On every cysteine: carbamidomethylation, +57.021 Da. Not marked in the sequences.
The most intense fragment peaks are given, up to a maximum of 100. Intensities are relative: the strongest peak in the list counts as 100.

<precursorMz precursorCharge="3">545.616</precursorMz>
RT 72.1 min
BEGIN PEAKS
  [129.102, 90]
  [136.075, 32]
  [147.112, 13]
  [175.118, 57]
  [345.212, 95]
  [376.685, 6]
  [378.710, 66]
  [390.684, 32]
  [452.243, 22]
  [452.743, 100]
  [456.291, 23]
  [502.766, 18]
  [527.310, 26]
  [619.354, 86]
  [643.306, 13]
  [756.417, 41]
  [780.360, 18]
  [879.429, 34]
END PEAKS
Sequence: ERDEIHVHYLPAR - 0.99
Modifications: none
Theoretical neutral mass: 1633.8325 Da
Protein: OLD protein-like TOPRIM domain-containing protein (PP_3680, Q88GP0)
Precursor neutral mass: 1633.826 Da
Stretches of unproven order: E1-I5, L10-A12
Peaks accounted for: 136.075 [Imm-Y], 175.118 [y1], 378.710 [y6^2], 390.684 [b6^2], 456.291 [y4], 619.354 [y5], 643.306 [b5], 756.417 [y6], 780.360 [b6], 879.429 [b7]

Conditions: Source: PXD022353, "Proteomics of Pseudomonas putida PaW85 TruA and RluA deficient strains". The specimen is from Pseudomonas putida KT2440. The proteins had been digested by trypsin. Instrument = LTQ Orbitrap XL.